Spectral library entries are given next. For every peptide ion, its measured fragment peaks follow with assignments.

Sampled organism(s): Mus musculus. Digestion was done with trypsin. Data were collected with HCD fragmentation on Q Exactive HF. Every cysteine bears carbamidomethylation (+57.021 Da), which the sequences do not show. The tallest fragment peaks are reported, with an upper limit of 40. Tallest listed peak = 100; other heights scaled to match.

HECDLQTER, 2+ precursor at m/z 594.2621
110.07|100 imm(H)
116.07|3
129.07|2
129.10|3
138.07|2
158.09|4 y1-17
175.12|23 y1
176.08|8
194.09|9
204.08|2
221.10|12
222.09|4
231.10|2 int TE
239.11|29 a2
242.15|2 int LQ
249.10|18 b2-18
250.08|3
267.11|28 b2
269.12|2
276.07|4 int CD
304.16|2 y2
318.12|12
387.10|5 int ECD-18
388.18|3 y3-17
389.15|3 int CDL
405.11|2 int ECD
405.21|5 y3
516.24|2 y4-17
533.27|6 y4
542.17|7 b4
576.25|2
627.26|2 a5
646.35|33 y5
655.25|3 b5
761.38|9 y6
783.31|2 b6
904.39|3 y7-17
921.41|39 y7
1032.44|6 y8-18
1050.45|35 y8
P(correct): 0.99